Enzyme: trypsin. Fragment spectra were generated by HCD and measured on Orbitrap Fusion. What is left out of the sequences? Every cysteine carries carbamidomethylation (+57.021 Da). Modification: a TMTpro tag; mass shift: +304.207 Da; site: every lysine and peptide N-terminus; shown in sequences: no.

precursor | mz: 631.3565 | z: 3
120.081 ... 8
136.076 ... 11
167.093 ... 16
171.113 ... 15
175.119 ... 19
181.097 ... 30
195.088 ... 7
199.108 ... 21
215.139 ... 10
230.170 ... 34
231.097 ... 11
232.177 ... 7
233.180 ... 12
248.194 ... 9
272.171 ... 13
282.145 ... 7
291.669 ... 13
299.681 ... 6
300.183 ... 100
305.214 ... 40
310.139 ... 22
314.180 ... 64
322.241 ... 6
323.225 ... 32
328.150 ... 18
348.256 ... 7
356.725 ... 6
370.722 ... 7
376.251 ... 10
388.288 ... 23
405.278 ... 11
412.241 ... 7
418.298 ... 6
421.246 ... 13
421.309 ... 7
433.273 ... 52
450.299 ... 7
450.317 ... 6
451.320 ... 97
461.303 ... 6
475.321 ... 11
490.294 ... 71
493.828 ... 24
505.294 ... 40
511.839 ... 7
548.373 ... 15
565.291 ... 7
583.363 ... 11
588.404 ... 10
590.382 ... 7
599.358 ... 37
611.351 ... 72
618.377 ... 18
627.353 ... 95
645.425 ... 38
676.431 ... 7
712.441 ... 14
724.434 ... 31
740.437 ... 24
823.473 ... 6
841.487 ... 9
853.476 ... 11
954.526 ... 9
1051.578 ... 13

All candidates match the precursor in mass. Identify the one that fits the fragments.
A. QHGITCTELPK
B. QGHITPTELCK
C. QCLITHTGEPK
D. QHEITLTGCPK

Candidate B, QGHITPTELCK. Matched b and y fragment ions: 10 for A, 14 for B, 3 for C and 3 for D.

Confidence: 99%
Peaks accounted for: [(167.093, "internal GH-CO"), (171.113, "internal TP-CO"), (181.097, "internal TP-H2O"), (195.088, "internal GH"), (199.108, "internal TP"), (215.139, "internal IT"), (231.097, "internal TE"), (305.214, "cleaved tag"), (310.139, "internal PTE-H2O"), (314.180, "b3++"), (328.150, "internal PTE"), (370.722, "b4++"), (405.278, "a1+"), (412.241, "b5-H2O++"), (421.246, "b5++"), (433.273, "b1+"), (451.320, "y1+"), (490.294, "b2+"), (599.358, "a3+"), (611.351, "y2+"), (627.353, "b3+"), (712.441, "a4+"), (724.434, "y3+"), (740.437, "b4+"), (823.473, "b5-H2O+"), (841.487, "b5+"), (853.476, "y4+"), (954.526, "y5+"), (1051.578, "y6+")]